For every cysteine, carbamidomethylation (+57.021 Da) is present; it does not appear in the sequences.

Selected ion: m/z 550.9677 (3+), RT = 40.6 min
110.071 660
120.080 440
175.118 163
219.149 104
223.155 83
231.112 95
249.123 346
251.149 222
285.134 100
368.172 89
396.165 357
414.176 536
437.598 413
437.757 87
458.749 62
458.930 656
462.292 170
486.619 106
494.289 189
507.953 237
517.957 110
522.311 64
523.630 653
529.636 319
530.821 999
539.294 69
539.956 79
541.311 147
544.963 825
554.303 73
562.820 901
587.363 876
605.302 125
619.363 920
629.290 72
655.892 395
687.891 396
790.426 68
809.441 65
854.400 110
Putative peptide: EFHLHLRLPM[Oxidation]SVR (secure)
Modified residues: oxidation on M10; Elemental formula: C74H119N23O18S; Calculated mass: 1649.8824 Da; Error: -0.7 ppm; Neutral mass: 1649.881 Da
Peak identities:
  110.071 Imm-H
  120.080 Imm-F
  175.118 y(1)
  223.155 internal-HL-28
  249.123 a(2)
  251.149 internal-HL
  285.134 internal-FH
  396.165 b(3)-18
  414.176 b(3)
  458.930 y(11)^3
  462.292 y(8)-64^2
  494.289 y(8)^2
  507.953 y(12)^3
  529.636 precursor-64^3
  530.821 y(9)-64^2
  541.311 y(5)-64
  544.963 precursor-18^3
  554.303 y(9)-17^2
  562.820 y(9)^2
  587.363 y(10)-64^2
  605.302 y(5)
  619.363 y(10)^2
  655.892 y(11)-64^2
  687.891 y(11)^2

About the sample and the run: The sample is from Homo sapiens. Proteins were cut into peptides with trypsin. Frag. method: HCD.